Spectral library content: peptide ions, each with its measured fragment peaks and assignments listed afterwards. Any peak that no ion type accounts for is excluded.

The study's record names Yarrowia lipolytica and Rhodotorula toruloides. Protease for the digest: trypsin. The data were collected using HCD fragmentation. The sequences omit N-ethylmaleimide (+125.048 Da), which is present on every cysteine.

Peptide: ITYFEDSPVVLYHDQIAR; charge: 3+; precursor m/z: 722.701
136.08, 773 immonium Y
175.12, 273 y1
215.14, 337 b2
360.19, 321 b3-18
508.27, 290 y8(2+)
655.87, 354 y11(2+)
699.39, 284 y12(2+)
756.90, 250 y13(2+)
821.42, 672 y14(2+)
894.96, 750 y15(2+)
902.45, 272 y7
976.49, 1000 y16(2+)
1015.54, 245 y8
1027.01, 332 y17(2+)
1114.62, 220 y9
Est. probability: 0.99

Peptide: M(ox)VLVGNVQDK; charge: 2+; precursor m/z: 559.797
129.10, 91 y1-18
130.09, 23 y1-17
147.11, 61 y1
183.11, 36 b2-64
214.12, 26 NV internal
219.12, 841 a2
247.11, 518 b2
262.14, 61 y2
271.14, 40 VGN internal
296.20, 63 b3-64
332.20, 40 a3
360.20, 482 b3
372.19, 55 y3-18
373.17, 30 y3-17
384.22, 36 LVGN internal
390.20, 65 y3
431.27, 28 a4
459.26, 41 b4
489.27, 40 y4
527.80, 195 precursor-64(2+)
603.31, 58 y5
613.30, 24 b6-17
660.33, 670 y6
759.40, 714 y7
872.48, 1000 y8
971.55, 71 y9
Est. probability: 0.99